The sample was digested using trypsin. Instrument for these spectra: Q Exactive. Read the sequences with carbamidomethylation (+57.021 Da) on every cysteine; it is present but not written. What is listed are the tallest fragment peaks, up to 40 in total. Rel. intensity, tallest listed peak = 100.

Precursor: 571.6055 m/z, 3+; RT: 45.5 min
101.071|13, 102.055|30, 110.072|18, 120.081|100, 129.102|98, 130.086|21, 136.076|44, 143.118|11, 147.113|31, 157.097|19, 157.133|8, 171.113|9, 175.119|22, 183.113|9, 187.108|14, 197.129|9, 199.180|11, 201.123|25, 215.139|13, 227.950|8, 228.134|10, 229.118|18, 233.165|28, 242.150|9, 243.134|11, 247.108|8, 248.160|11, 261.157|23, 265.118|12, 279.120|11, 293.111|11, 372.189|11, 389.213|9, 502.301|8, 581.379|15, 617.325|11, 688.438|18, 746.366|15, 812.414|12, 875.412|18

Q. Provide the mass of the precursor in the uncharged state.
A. That works out to 1711.795 Da: (m/z − 1.00728) × 3.

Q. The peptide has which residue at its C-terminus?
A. Lysine, written K.

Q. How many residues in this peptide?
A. It has 14 residues.

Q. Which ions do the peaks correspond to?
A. 147.113: y1, 261.157: y2, 389.213: y3, 502.301: y4, 617.325: y5, 746.366: y6, 875.412: y7, 157.097: b2, 130.086: y1-NH3, 372.189: y3-NH3, 129.102: a2, 201.123: int(VE-CO), 215.139: int(IE-CO), 229.118: int(VE), 242.150: int(LQ), 243.134: int(IE), 265.118: int(EY-CO), 293.111: int(EY), 101.071: Q immonium, 102.055: E immonium, 120.081: F immonium, 136.076: Y immonium

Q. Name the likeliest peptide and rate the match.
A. GVEYEFIEEDLQNK - 0.99